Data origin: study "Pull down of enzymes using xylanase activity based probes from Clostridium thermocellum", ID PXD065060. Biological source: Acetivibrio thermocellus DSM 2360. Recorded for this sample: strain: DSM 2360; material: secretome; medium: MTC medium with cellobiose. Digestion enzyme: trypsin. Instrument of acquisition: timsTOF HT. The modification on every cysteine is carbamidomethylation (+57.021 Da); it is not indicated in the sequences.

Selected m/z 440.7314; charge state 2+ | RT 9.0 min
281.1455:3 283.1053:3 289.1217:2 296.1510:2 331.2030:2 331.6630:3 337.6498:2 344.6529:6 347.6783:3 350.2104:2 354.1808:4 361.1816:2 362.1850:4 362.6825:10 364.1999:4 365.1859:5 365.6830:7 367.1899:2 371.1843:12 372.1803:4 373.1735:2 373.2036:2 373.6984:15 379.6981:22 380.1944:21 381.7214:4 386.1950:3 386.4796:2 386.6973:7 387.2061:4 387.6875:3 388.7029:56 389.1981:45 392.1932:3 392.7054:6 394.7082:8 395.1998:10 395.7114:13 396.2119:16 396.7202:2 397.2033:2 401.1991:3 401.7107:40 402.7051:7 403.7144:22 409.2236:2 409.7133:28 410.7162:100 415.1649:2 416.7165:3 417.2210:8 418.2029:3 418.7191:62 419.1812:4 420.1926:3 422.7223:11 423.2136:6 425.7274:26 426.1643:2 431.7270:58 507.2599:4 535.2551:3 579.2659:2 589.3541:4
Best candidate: none found